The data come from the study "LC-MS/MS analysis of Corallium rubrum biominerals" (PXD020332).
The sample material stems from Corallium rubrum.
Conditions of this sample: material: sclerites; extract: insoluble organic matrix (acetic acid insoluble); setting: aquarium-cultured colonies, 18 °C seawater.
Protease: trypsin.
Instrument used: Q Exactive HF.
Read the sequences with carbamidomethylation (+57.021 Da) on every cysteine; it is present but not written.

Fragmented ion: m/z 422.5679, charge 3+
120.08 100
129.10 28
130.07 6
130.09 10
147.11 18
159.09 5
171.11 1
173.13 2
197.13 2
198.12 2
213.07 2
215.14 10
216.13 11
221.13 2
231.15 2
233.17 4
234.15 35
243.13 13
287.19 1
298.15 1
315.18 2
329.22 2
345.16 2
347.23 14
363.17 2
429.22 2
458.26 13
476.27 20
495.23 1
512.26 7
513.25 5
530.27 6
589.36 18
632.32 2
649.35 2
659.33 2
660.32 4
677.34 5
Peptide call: KWNTFIELSK
Posterior probability: 99%
Molecular formula: C60H92N14O16; Monoisotopic mass: 1264.6816 Da; Precursor error: +0.2 ppm; Intensity explained: 91%; Backbone bonds with an ion: 8 of 9; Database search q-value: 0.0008; Protein match: Scleritin (I1VRM5); Residues: 57-66; Order not shown by the fragments: K1-W2
Labelled peaks: 120.08 imm. F, 129.10 y1-H2O, 130.09 y1-NH3, 147.11 y1, 159.09 imm. W, 215.14 IE-CO internal, 216.13 y2-H2O, 234.15 y2, 243.13 IE internal, 287.19 a2, 298.15 b2-NH3, 315.18 b2, 329.22 y3-H2O, 345.16 NTF-H2O internal, 347.23 y3, 363.17 NTF internal, 429.22 b3, 458.26 y4-H2O, 476.27 y4, 512.26 b4-H2O, 530.27 b4, 589.36 y5, 649.35 a5, 659.33 b5-H2O, 660.32 b5-NH3, 677.34 b5